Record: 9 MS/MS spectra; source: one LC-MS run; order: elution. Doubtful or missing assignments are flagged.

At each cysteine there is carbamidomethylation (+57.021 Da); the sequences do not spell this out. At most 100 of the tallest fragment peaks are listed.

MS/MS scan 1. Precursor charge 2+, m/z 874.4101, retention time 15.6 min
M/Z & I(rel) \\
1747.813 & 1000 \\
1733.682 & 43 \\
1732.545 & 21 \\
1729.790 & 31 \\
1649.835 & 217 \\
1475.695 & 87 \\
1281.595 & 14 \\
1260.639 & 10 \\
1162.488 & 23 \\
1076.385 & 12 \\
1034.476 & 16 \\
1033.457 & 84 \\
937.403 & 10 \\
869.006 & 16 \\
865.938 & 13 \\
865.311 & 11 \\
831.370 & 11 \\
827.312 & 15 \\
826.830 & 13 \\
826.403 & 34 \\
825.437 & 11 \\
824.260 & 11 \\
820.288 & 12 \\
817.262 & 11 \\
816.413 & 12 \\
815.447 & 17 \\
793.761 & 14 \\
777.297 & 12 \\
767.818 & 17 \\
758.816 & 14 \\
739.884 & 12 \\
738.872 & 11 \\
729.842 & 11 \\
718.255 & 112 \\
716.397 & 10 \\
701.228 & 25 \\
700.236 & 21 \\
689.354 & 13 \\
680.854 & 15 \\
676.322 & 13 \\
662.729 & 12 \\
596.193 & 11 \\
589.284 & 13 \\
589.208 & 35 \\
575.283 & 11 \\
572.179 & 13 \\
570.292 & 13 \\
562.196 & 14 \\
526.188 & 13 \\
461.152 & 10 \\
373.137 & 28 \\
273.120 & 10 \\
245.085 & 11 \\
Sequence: GSQPPPAAESQSS[Phospho]LRR
Posterior probability: 0.50
Next best: GSQPPPAAESQS[Phospho]SLRR (prob. 0.35); GSQPPPAAES[Phospho]QSSLRR (prob. 0.05)
The fragments leave the site open.
Protein: Band 4.1-like protein 2 (EPB41L2, O43491)
Marked peaks, taking the likeliest candidate: 1747.813 = precursor, 1475.695 = y13, 1033.457 = b11-NH3, 826.403 = y6, 815.447 = y7-H3PO4, 1281.595 = y11, 689.354 = y13-H3PO4++, 825.437 = precursor-H3PO4++, 729.842 = y13-NH3++, 273.120 = b3

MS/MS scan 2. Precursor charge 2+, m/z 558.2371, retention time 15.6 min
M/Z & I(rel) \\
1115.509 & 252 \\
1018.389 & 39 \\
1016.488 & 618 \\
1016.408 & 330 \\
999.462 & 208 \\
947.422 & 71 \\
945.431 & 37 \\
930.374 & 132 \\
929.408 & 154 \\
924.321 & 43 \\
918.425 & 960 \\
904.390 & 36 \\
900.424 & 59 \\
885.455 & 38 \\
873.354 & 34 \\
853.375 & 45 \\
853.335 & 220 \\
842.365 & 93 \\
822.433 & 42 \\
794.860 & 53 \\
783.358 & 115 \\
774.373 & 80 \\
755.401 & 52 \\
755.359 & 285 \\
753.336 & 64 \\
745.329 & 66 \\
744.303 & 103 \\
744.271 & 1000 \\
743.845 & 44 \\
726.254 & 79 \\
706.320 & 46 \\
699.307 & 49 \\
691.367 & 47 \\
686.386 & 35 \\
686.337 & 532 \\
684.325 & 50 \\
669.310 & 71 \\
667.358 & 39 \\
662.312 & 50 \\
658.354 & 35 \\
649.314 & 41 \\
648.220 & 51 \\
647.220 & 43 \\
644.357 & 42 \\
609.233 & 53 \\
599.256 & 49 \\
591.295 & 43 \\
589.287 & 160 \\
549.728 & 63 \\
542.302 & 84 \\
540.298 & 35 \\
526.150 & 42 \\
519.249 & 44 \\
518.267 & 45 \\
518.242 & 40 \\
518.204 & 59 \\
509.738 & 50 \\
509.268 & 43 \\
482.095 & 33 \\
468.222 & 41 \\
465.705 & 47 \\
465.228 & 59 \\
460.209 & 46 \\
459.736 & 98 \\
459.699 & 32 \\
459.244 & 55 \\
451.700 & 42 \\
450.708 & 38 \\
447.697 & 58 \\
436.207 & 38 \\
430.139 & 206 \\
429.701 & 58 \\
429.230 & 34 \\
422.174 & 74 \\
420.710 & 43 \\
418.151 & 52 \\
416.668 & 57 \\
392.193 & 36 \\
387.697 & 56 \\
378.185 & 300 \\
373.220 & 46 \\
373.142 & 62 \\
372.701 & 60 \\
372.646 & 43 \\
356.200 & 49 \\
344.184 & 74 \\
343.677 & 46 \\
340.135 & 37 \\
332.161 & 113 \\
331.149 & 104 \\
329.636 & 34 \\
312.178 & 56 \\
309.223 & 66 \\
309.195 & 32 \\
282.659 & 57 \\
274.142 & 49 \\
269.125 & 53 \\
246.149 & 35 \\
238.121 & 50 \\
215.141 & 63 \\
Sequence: VYS[Phospho]PYNHR
Posterior probability: 0.99
Protein: E3 ubiquitin-protein ligase Topors (TOPORS, Q9NS56)
Marked peaks: 918.425 = y7-H3PO4, 686.337 = y5, 1016.408 = y7, 378.185 = y6-H3PO4++, 755.359 = y6-H3PO4, 853.335 = y6, 430.139 = b3, 589.287 = y4, 332.161 = b3-H3PO4, 669.310 = y5-NH3, 549.728 = precursor-NH3++, 312.178 = y2, 343.677 = y5++, 706.320 = b6-H3PO4, 924.321 = b7-NH3

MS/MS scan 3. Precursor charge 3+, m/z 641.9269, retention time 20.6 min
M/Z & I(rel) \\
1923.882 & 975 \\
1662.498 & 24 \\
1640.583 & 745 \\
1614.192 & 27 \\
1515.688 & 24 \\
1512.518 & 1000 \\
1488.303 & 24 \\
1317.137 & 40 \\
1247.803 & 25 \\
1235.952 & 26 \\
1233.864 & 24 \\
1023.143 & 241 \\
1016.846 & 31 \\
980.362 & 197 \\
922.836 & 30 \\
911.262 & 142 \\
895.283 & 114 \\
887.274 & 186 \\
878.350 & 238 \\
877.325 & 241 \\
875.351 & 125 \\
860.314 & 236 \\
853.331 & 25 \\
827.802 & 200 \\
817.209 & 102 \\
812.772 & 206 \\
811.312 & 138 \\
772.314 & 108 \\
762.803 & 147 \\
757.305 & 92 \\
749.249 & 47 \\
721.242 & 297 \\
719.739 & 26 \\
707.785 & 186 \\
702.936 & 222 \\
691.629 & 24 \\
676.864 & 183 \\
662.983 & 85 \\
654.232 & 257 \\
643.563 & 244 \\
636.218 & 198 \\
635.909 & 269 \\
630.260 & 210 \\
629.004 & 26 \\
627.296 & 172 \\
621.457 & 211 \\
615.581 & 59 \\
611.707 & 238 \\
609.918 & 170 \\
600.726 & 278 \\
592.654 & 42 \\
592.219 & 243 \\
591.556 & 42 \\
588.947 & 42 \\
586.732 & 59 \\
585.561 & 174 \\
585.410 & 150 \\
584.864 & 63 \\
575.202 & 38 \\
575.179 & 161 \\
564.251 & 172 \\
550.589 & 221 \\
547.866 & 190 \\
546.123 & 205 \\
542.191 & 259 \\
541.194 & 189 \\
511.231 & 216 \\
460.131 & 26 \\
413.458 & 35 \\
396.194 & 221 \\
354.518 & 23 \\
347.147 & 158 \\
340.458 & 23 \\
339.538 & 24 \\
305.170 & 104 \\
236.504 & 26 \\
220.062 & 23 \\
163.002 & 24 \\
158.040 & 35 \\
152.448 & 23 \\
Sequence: GLLQAY[Phospho]CCHNHADER
Posterior probability: 0.90
Protein: Structural maintenance of chromosomes protein 6 (SMC6, Q96SB8)
Marked peaks: 1512.518 = y11, 1640.583 = y12, 721.242 = y10++, 592.219 = b9++, 877.325 = y13++, 627.296 = y5

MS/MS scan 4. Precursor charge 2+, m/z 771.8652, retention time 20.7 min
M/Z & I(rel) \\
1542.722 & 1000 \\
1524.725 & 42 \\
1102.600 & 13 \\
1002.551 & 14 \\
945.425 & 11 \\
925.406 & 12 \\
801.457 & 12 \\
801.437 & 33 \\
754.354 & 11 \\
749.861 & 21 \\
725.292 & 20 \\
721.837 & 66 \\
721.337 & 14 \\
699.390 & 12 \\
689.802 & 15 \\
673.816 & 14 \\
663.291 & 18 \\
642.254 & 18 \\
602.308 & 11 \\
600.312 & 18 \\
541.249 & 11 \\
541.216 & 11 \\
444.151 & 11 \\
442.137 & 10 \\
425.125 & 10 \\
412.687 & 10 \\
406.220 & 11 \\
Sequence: TPY[Phospho]VTTTVSAHSAK
Posterior probability: 0.90
Protein: Gamma-tubulin complex component 2 (TUBGCP2, Q9BSJ2)
Marked peaks: 1542.722 = precursor, 725.292 = b6-H2O, 663.291 = b12++, 600.312 = y6, 642.254 = b5, 689.802 = b13-H2O++, 721.337 = y13++, 699.390 = y7, 925.406 = b8-H2O, 442.137 = b3

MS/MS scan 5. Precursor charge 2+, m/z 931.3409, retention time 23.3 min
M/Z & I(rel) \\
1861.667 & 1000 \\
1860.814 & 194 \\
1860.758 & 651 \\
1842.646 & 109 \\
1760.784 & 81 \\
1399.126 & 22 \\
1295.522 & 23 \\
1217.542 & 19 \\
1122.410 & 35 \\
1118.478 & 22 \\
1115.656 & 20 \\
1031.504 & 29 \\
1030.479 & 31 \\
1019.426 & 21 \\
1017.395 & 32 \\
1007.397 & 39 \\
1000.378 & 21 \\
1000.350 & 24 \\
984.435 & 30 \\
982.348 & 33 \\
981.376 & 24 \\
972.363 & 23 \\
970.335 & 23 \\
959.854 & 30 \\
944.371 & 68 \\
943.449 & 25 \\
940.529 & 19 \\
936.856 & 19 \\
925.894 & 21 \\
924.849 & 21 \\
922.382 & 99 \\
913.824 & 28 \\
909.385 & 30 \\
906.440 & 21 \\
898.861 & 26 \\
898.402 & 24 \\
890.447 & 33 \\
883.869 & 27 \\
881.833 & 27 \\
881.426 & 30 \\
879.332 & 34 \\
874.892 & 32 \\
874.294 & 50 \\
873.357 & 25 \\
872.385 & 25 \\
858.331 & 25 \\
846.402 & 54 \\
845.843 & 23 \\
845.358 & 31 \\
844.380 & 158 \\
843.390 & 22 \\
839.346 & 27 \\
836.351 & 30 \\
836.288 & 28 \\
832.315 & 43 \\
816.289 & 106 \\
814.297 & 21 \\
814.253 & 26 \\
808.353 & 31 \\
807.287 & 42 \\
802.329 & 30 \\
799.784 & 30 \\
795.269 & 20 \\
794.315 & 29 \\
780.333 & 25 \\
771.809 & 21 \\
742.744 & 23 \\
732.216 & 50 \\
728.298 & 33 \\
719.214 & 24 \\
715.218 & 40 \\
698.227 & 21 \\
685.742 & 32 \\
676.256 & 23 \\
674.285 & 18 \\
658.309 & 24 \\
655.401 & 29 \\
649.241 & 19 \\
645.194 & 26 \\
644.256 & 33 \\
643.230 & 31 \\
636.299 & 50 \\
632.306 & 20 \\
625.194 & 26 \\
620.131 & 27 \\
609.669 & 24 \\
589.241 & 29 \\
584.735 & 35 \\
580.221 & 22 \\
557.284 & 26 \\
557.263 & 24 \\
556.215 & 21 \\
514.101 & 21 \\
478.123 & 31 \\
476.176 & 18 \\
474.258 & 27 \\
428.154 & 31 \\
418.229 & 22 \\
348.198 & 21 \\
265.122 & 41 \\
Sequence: TEFDSCDQY[Phospho]SMAAEK
Posterior probability: 0.85
Next best: something else (prob. 0.15)
Protein: Brefeldin A-inhibited guanine nucleotide-exchange protein 3 (ARFGEF3, Q5TH69)
Marked peaks: 1861.667 = precursor, 816.289 = y13++, 636.299 = y6, 807.287 = y13-H2O++, 1007.397 = y8, 1122.410 = y9, 879.332 = y7, 742.744 = y12++, 418.229 = y4, 580.221 = b5

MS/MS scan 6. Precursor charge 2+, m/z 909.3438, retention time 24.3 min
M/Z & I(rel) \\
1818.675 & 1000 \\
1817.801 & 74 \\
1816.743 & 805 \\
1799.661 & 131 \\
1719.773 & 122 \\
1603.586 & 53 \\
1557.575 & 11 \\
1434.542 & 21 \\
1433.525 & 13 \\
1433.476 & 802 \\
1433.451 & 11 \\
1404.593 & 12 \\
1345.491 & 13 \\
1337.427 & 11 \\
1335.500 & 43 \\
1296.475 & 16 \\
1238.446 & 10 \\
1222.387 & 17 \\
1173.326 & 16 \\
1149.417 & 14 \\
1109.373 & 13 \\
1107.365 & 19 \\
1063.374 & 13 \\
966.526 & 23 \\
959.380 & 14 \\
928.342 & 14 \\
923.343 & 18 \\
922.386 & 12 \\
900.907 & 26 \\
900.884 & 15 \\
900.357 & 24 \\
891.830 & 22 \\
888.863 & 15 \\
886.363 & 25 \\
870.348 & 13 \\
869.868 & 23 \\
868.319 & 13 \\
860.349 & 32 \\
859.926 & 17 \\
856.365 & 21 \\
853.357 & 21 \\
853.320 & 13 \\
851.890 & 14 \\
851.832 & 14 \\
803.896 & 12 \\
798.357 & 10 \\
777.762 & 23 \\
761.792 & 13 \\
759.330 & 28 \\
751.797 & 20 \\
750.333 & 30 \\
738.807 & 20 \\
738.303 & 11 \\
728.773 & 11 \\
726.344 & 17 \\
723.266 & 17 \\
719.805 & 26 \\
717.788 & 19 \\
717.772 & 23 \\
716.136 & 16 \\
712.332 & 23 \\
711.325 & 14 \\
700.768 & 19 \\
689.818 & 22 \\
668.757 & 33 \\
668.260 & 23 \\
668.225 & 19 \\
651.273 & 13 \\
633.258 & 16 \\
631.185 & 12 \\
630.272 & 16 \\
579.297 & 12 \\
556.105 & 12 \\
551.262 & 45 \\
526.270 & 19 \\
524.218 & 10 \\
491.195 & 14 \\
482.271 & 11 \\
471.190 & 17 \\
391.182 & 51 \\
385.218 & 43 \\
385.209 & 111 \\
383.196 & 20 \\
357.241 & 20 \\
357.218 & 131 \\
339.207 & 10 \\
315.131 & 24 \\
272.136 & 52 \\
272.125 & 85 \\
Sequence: VDGIPNDSS[Phospho]DSEMEDK
Posterior probability: 0.70
Next best: VDGIPNDS[Phospho]SDSEMEDK (prob. 0.30)
The fragments leave the site open.
Protein: 3'-5' RNA helicase YTHDC2 (YTHDC2, Q9H6S0)
Marked peaks, taking the likeliest candidate: 1433.476 = y12, 385.209 = b4, 272.125 = b3, 1603.586 = y14, 391.182 = y3, 1335.500 = y12-H3PO4, 668.757 = y12-H3PO4++ iso1, 860.349 = precursor-H3PO4++, 668.260 = y12-H3PO4++, 383.196 = internal DGIP, 1107.365 = y9, 1222.387 = y10, 633.258 = y5-H2O, 1296.475 = b12, 711.325 = b7, 1149.417 = b11-H2O, 1063.374 = b10-NH3, 853.320 = y7, 651.273 = y5, 482.271 = b5, 738.303 = y6, 1238.446 = y11-H3PO4, 798.357 = b8

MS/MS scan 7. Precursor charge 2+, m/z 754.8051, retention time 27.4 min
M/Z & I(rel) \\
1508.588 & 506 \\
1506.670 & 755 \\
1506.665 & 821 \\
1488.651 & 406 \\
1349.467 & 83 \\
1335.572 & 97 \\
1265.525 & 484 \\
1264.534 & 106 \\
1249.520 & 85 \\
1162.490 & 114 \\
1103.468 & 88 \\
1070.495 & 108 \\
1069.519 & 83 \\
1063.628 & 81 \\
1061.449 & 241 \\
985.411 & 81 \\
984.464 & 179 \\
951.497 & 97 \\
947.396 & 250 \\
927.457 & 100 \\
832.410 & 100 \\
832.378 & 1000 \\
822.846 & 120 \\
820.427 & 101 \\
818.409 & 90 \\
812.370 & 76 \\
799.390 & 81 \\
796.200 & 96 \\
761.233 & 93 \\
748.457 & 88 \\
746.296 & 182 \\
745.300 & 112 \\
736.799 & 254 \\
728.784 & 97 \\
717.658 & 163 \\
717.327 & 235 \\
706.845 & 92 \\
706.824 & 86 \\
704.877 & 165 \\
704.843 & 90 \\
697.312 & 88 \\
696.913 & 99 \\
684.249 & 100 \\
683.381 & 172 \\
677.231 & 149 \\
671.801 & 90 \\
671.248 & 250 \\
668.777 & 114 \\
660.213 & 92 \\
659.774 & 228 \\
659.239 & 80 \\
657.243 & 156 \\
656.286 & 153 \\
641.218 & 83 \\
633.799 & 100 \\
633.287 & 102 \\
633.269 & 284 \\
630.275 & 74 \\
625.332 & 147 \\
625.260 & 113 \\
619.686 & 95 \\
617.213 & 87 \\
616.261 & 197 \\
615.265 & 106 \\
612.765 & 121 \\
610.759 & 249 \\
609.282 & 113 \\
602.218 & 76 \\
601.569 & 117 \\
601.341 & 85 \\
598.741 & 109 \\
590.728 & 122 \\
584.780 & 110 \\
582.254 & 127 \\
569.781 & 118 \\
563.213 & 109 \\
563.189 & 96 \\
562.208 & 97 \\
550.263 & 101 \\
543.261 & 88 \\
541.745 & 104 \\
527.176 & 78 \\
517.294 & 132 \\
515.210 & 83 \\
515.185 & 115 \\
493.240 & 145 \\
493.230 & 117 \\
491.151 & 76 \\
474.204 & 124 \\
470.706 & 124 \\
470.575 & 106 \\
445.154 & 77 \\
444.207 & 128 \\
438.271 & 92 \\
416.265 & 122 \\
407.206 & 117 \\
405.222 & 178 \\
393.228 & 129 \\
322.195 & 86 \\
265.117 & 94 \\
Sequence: DGSSTNDPY[Phospho]VAFR
Posterior probability: 0.99
Protein: Enhancer of polycomb homolog 1 (EPC1, Q9H2F5)
Marked peaks: 832.378 = y6, 947.396 = y7, 1061.449 = y8, 659.774 = y11-H2O++, 616.261 = y10-H2O++, 746.296 = precursor-NH3++, 677.231 = b7, 393.228 = y3, 474.204 = y7++, 668.777 = y11++, 1162.490 = y9, 625.260 = y10++, 562.208 = b6, 660.213 = b7-NH3, 1249.520 = y10, 659.239 = b7-H2O

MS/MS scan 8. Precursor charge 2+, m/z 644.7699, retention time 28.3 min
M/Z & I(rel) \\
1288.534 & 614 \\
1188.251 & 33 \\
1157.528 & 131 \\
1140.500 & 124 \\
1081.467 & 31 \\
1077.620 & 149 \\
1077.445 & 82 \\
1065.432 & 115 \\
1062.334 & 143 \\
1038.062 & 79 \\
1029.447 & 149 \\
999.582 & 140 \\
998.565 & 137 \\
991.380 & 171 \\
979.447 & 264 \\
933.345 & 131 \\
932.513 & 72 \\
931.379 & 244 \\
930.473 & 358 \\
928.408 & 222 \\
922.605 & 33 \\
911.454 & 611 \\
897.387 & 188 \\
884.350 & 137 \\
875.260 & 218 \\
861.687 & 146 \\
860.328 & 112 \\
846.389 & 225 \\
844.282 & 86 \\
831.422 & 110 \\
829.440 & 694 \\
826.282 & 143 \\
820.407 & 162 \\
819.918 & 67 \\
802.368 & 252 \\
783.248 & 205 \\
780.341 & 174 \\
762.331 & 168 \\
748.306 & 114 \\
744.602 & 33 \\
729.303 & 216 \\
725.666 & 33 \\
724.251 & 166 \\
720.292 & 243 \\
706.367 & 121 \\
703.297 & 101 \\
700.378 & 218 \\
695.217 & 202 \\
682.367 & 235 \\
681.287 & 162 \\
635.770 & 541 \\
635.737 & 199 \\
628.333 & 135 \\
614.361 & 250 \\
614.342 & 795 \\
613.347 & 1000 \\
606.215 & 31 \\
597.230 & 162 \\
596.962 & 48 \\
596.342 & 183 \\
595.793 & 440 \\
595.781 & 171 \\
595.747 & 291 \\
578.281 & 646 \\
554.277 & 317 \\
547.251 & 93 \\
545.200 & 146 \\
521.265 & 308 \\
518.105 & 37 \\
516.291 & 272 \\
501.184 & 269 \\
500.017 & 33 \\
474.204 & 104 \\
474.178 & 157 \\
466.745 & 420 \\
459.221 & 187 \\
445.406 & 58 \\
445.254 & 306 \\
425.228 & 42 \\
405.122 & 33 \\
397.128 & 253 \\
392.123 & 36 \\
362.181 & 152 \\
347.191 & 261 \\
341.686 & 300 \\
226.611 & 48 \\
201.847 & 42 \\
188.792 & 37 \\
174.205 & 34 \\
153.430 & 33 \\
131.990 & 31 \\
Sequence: METFS[Phospho]PAVGNR
Posterior probability: 0.98
Protein: HAUS augmin-like complex subunit 6 (HAUS6, Q7Z4H7)
Marked peaks: 613.347 = y6, 829.440 = y8-H3PO4, 635.770 = precursor-H2O++, 930.473 = y9-H3PO4, 445.254 = y4, 341.686 = y7-H3PO4++, 516.291 = y5, 682.367 = y7-H3PO4, 780.341 = y7, 595.781 = precursor-H3PO4++, 762.331 = y7-H2O, 826.282 = b7-H2O

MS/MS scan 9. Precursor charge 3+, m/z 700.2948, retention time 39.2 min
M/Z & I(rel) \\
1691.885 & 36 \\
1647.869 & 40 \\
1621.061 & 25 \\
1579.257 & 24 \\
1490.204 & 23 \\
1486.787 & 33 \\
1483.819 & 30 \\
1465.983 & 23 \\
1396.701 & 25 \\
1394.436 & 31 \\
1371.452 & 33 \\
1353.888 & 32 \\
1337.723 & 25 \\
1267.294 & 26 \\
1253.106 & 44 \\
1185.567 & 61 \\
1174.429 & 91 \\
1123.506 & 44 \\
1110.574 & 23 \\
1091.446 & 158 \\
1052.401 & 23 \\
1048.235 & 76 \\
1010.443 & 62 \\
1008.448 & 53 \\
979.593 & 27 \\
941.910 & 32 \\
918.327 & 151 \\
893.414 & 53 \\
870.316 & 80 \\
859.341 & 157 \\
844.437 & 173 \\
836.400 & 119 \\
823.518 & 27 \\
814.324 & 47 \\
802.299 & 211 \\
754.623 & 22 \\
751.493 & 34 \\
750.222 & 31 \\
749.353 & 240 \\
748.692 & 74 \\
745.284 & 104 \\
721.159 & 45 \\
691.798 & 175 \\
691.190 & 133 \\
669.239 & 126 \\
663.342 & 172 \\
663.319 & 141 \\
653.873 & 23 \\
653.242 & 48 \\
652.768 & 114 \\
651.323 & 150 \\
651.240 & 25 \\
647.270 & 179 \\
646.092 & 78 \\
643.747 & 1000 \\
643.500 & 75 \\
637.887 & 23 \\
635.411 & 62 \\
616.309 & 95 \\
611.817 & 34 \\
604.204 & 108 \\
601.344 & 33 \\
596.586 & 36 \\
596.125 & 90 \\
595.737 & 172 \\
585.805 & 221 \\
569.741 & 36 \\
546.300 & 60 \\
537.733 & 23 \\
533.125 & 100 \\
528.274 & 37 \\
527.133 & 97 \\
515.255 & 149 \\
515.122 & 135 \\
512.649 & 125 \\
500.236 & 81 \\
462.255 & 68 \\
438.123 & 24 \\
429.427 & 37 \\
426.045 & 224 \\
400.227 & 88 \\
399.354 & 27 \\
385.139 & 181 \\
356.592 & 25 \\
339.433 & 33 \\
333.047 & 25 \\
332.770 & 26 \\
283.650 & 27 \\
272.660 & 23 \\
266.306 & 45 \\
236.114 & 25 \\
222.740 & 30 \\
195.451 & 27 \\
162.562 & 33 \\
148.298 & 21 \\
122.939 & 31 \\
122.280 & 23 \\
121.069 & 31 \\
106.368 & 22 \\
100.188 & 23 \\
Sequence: AAFGISDSY[Phospho]VDGSSFDPQR
Posterior probability: 0.65
Next best: AAFGISDS[Phospho]YVDGSSFDPQR (prob. 0.15); AAFGIS[Phospho]DSYVDGSSFDPQR (prob. 0.10)
The fragments leave the site open.
Protein: Serine/arginine repetitive matrix protein 2 (SRRM2, Q9UQ35)
Marked peaks, taking the likeliest candidate: 749.353 = b8, 1091.446 = b10, 515.255 = y4, 836.400 = y7, 400.227 = y3, 893.414 = y8, 1008.448 = y9

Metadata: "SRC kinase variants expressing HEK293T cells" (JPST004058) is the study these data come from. The sample originates from Homo sapiens. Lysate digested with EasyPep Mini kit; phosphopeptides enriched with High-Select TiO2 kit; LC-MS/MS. Experimental condition: strain: HEK293T; material: cell lysate; extract: TiO2 phosphopeptide enrichment. The protease here was trypsin.